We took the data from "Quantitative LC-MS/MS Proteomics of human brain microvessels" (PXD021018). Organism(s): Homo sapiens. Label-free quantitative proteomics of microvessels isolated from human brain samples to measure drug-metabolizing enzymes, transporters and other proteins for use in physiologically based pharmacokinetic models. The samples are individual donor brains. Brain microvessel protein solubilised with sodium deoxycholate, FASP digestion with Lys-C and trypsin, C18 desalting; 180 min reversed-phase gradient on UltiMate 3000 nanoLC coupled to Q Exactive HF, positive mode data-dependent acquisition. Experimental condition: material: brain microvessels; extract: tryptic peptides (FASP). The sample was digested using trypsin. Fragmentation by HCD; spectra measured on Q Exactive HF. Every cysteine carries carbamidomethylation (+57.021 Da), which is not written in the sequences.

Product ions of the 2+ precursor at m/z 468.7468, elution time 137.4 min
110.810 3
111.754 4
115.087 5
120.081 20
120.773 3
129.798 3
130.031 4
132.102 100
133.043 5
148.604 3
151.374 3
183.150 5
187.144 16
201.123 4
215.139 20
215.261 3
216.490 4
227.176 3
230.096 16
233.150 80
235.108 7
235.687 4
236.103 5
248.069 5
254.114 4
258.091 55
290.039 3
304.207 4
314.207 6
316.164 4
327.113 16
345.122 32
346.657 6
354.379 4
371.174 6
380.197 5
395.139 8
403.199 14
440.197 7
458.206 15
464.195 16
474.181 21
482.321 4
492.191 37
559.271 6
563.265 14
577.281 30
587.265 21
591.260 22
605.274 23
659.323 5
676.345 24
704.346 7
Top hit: LPCSFVTL [confident]
Modified residues: only the fixed ones | Chemical formula: C43H69N9O12S | Calculated monoisotopic mass: 935.4786 Da | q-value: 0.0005 | Precursor neutral mass: 935.479 Da | Order not shown by the fragments: L1-C3
Peak identities: 120.081 [imm(F)]; 132.102 [y_1]; 133.043 [imm(C(cam))]; 183.150 [a_2]; 201.123 [int. VT]; 215.139 [y_2-H2O]; 230.096 [int. PC-CO]; 233.150 [y_2]; 235.108 [int. SF]; 248.069 [int. CS]; 258.091 [int. PC]; 314.207 [y_3-H2O]; 327.113 [int. PCS-H2O]; 345.122 [int. PCS]; 371.174 [b_3]; 395.139 [int. CSF]; 440.197 [b_4-H2O]; 458.206 [b_4]; 492.191 [int. PCSF]; 577.281 [a_5]; 587.265 [b_5-H2O]; 591.260 [int. PCSFV]; 605.274 [b_5]; 676.345 [a_6]; 704.346 [b_6]